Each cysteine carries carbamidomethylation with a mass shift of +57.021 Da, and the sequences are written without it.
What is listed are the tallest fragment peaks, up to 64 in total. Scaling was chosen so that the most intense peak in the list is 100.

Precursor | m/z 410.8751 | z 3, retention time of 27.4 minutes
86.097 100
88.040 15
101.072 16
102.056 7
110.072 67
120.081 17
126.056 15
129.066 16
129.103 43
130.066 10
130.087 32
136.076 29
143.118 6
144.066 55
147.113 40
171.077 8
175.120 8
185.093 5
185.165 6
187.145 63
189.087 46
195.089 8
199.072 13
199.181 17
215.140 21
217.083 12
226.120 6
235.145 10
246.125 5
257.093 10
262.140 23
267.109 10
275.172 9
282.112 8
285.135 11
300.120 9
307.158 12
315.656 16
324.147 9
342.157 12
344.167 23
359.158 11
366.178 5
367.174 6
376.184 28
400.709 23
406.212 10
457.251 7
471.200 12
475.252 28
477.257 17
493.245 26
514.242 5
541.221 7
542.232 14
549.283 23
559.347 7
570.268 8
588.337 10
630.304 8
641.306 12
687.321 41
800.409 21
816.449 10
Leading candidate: DTTLIGHSMGAK
Chance of being right: 0.99
Not ruled out: none in contention
Modified residues: none | Precursor error: -3.2 ppm | Backbone bonds with an ion: 9 of 11 | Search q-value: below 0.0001 | Neutral mass: 1229.603 Da
Fragment ions: 86.097 (imm L/I), 88.040 (a1), 101.072 (internal-GA-CO), 110.072 (imm H), 129.066 (internal-GA), 129.103 (y1-H2O), 130.087 (y1-NH3), 147.113 (y1), 187.145 (internal-TL-CO), 189.087 (a2), 195.089 (internal-GH), 199.072 (b2-H2O), 215.140 (internal-TL), 217.083 (b2), 275.172 (y3), 300.120 (b3-H2O), 315.656 (y6(2+)), 344.167 (y7(2+)), 400.709 (y8(2+)), 406.212 (y4), 457.251 (y9(2+)), 493.245 (y5), 630.304 (y6), 687.321 (y7), 800.409 (y8)

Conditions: The sample comes from Fusarium graminearum. Experimental condition: extract: stress granule-enriched fraction. Proteins were cut into peptides with trypsin. Instrument of acquisition: Q Exactive.